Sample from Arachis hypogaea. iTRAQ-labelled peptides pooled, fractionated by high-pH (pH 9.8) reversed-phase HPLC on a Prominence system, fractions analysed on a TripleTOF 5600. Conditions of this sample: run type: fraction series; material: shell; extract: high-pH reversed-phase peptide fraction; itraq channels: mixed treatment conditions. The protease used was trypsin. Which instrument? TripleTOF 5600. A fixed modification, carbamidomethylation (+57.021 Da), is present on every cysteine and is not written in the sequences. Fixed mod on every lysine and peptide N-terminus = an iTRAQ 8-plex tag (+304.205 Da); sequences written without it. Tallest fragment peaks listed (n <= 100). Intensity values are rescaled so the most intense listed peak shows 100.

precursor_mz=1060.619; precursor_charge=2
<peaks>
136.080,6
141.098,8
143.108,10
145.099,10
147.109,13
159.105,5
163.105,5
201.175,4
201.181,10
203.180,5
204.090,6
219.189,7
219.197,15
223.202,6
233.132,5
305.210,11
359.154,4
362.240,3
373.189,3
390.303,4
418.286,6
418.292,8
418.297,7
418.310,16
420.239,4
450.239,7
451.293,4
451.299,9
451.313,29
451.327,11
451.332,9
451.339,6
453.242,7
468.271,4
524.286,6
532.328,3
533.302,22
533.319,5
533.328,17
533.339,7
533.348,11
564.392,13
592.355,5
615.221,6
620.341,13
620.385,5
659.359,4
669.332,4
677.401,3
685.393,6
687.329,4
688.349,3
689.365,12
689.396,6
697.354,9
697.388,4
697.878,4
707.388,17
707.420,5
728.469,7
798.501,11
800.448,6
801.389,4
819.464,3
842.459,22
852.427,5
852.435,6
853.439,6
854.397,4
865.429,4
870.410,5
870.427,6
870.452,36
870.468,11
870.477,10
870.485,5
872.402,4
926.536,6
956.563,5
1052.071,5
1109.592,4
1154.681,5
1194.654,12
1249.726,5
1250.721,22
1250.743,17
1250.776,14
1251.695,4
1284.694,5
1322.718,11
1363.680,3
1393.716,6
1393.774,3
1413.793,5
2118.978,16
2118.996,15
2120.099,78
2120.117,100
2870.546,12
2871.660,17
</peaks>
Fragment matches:
* 451.31 = y1
* 564.39 = y2
* 798.50 = y4
* 1250.74 = y9
* 1413.79 = y10
* 418.30 = b1
* 533.32 = b2
* 707.39 = b4
* 870.45 = b5
* 1194.65 = b9
* 1393.72 = b11
* 689.37 = b4-H2O
* 852.44 = b5-H2O
* 390.30 = a1
* 592.36 = a3
* 842.46 = a5
* 1052.07 = precursor-NH3^2
* 305.21 = tag ion
Call: LDSSYPGGLQAYIK
Posterior probability: 99%
PTMs: only the fixed ones | Formula: C83[13C]14H154N22[15N]2O28 | Calculated mass: 2119.1775 Da | Share of listed intensity explained: 22% | Bonds covered: 9 of 13 | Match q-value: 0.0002 | Order not shown by the fragments: P6-L9